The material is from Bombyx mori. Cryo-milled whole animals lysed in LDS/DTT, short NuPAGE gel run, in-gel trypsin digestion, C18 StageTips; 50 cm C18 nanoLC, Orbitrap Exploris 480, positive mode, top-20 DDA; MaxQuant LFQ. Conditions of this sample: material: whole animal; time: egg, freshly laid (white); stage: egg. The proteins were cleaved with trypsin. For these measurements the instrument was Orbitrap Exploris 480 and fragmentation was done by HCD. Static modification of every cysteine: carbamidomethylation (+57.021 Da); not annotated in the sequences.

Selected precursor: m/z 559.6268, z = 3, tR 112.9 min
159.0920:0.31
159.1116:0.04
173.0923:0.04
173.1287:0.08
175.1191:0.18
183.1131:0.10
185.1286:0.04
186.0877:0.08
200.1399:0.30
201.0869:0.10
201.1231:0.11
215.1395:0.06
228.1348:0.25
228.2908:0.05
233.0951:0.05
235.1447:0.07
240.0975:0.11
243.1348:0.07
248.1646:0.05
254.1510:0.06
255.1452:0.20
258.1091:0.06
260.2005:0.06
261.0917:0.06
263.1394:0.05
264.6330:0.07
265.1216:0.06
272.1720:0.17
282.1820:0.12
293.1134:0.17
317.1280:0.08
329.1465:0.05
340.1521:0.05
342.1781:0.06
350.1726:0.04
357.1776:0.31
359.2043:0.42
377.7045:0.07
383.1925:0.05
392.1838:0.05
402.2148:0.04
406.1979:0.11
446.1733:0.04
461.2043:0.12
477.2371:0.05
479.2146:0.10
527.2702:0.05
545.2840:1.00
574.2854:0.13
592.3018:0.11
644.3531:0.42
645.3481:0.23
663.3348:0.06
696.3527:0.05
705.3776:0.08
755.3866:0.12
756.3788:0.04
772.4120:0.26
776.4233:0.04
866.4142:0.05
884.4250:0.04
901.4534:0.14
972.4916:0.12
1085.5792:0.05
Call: ISVYELAEQVWSPR
Confidence: very high
Runners-up: nothing close
Precursor mass error: +1.0 ppm; Explained intensity: 83%; Backbone bonds with an ion: 10 of 13; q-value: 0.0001; Protein's organism: Bombyx mori; Precursor neutral mass: 1675.859 Da; Order not shown by the fragments: I1-S2, V3-E5
Matched peaks: 175.12 -> y1, 272.17 -> y2, 359.20 -> y3, 545.28 -> y4, 644.35 -> y5, 772.41 -> y6, 901.45 -> y7, 972.49 -> y8, 1085.58 -> y9, 201.12 -> b2, 592.30 -> b5, 705.38 -> b6, 776.42 -> b7, 255.15 -> y2-NH3, 342.18 -> y3-NH3, 527.27 -> y4-H2O, 264.63 -> y4-NH3^2, 755.39 -> y6-NH3, 377.70 -> y6-H2O^2, 884.43 -> y7-NH3, 183.11 -> b2-H2O, 282.18 -> b3-H2O, 574.29 -> b5-H2O, 173.13 -> a2, 173.09 -> int. AE-CO, 185.13 -> int. LA, 200.14 -> int. QV-CO, 201.09 -> int. AE, 215.14 -> int. EL-CO, 228.13 -> int. QV, 235.14 -> int. VY-CO, 240.10 -> int. EQ-H2O, 243.13 -> int. EL, 258.11 -> int. EQ, 263.14 -> int. VY, 293.11 -> int. YE, 329.15 -> int. AEQ, 350.17 -> int. SVY, 357.18 -> int. EQV, 392.18 -> int. VYE, 406.20 -> int. YEL, 477.24 -> int. YELA, 479.21 -> int. SVYE, 159.09 -> imm(W)